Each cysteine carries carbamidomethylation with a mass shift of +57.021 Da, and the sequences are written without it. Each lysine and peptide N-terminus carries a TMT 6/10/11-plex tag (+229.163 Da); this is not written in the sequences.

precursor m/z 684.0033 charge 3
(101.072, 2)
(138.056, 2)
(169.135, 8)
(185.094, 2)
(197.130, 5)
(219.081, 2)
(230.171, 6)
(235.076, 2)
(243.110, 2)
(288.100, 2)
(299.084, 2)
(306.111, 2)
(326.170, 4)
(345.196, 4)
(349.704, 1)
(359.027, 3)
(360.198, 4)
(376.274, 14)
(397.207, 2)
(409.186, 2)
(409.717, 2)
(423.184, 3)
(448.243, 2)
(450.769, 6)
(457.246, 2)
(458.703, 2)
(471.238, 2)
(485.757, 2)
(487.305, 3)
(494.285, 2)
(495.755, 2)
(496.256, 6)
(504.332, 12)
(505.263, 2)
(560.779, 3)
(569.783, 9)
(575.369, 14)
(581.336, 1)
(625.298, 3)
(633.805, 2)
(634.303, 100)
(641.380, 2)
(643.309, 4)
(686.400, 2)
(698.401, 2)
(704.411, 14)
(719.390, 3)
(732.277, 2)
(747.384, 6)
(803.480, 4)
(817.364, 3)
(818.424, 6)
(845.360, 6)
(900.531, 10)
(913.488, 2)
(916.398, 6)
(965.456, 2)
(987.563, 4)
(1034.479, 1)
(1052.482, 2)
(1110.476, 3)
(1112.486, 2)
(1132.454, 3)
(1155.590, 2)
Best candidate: N[+0.9840]GS[+79.9663]YIAM[+15.9949]SPVEAQK
ID confidence: 85%
Other possibilities: none close
Elemental formula: C80[13C]8H143N18[15N]2O31PS
Monoisotopic mass: 2048.9896 Da
Precursor mass error: -0.7 ppm
Explained intensity: 73%
Bond coverage: 11 of 13
Source protein: Lysosome membrane protein 2a (scarb2a, Q8JGR8)
Protein positions: 517-530
Observed mass: 2048.988 Da
Residues whose order the peaks leave open: G2-Y4
Explained peaks: 634.303 b4-H3PO4 | 704.411 y4 | 575.369 y3 | 376.274 y1 | 504.332 y2 | 900.531 y6 | 845.360 b5 | 747.384 b5-H3PO4 | 230.171 whole tag | 450.769 y6++ | 916.398 b6 | 818.424 b6-H3PO4 | 345.196 b1 | 326.170 PVE internal | 803.480 y5 | 987.563 y7 | 1132.454 b8-H2O | 817.364 a5 | 487.305 y2-NH3 | 219.081 AM[+15.9949] internal | 686.400 y4-H2O | 471.238 b3-H3PO4 | 288.100 AM[+15.9949]S-H2O internal | 732.277 b4 | 235.076 M[+15.9949]S internal | 965.456 b7-H3PO4 | 397.207 PVEA internal | 494.285 y7++ | 306.111 AM[+15.9949]S internal | 1052.482 b8-H3PO4

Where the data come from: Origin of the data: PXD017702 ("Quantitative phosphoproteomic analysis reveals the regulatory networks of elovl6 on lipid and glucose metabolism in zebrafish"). This sample is of Danio rerio origin. Enzyme: trypsin. Which instrument and fragmentation? Q Exactive Plus and HCD.